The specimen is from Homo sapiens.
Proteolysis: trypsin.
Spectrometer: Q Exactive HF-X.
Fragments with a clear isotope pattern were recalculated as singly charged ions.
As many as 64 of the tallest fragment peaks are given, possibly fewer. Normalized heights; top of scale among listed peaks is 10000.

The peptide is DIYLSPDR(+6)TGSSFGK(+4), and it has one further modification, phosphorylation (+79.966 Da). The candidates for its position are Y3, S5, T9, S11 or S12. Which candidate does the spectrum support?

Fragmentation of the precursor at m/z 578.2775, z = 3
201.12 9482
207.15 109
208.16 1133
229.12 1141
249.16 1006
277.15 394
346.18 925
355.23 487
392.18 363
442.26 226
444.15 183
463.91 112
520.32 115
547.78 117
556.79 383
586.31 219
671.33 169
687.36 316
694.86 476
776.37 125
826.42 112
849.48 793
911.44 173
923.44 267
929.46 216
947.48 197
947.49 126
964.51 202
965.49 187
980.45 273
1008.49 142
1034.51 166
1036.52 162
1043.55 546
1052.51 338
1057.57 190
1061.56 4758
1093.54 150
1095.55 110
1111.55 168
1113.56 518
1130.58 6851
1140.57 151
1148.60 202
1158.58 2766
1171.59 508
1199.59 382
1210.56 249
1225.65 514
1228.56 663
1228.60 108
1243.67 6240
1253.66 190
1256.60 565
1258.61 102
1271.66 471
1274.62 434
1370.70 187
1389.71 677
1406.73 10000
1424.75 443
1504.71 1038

The modified site is S5, giving DIYLS(ph)PDR(+6)TGSSFGK(+4). S5 accounts for b3 at 392.18, y12²⁺ at 671.33 and y11 at 1228.56, which Y3 cannot do. y7 at 687.36, y8 at 849.48 and y10 at 1061.56 will fit S5 but will not fit T9. The site that agrees with y7 at 687.36, y8 at 849.48 and y10 at 1061.56 is S5 and not S11.

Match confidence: 99%
Explained peaks:
  201.12 a2
  208.16 y2
  229.12 b2
  249.16 internal IY-CO
  277.15 internal IY
  355.23 y3
  392.18 b3
  442.26 y4
  444.15 internal YLS(ph)
  586.31 y6
  671.33 y12²⁺
  687.36 y7
  849.48 y8
  947.48 y9-NH3
  964.51 y9
  1043.55 y10-H2O
  1061.56 y10
  1130.58 y11-H3PO4
  1210.56 y11-H2O
  1228.56 y11
  1243.67 y12-H3PO4
  1406.73 y13-H3PO4
  1504.71 y13